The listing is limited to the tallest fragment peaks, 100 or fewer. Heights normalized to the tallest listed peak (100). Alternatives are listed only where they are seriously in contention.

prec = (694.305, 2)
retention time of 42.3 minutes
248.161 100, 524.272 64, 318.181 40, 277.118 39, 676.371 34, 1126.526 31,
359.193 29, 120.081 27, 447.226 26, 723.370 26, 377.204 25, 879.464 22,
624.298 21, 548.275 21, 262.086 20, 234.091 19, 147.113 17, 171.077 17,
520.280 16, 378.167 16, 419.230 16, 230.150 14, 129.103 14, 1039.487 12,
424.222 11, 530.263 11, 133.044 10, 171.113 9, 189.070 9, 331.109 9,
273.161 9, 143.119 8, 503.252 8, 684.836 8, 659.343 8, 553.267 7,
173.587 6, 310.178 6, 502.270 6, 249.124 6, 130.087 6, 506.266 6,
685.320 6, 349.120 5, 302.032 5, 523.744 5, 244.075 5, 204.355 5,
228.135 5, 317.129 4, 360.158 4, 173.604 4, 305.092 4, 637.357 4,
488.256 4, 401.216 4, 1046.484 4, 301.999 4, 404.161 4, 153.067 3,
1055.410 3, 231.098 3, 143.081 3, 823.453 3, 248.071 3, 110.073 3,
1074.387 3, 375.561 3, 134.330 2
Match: C[Carbamidomethyl]TSC[Carbamidomethyl]GVVAENYK - confident
Mods: carbamidomethylation on C1 and carbamidomethylation on C4 | Formula: C56H90N16O21S2 | Theoretical neutral mass: 1386.5908 Da | Intensity explained: 28% | Bond coverage: 9 of 11 | From protein: NAD-dependent protein deacylase sirtuin-5, mitochondrial (SIRT5, Q9NXA8) | Species: Homo sapiens | Observed mass: 1386.595 Da | Stretches of unproven order: C1-T2, G5-V6
What each peak is: 1126.526 = y10 | 723.370 = y6 | 879.464 = y8 | 624.298 = y5 | 262.086 = b2 | 234.091 = a2 | 147.113 = y1 | 129.103 = y1-H2O | 1039.487 = y9 | 424.222 = y3 | 133.044 = a1 | 331.109 = b3-H2O | 553.267 = y4 | 310.178 = y2 | 130.087 = y1-NH3 | 349.120 = b3 | 244.075 = b2-H2O | 317.129 = int C[Carbamidomethyl]GV | 305.092 = int SC[Carbamidomethyl]G | 404.161 = int SC[Carbamidomethyl]GV

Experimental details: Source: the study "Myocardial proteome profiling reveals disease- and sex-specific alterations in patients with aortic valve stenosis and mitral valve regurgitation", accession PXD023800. This sample is of Homo sapiens origin. Experimental condition: run type: pooled QC; method: Q Exactive HF-X, label-free data-dependent acquisition, unfractionated. The proteins were cleaved with trypsin. Fragmentation was carried out by HCD.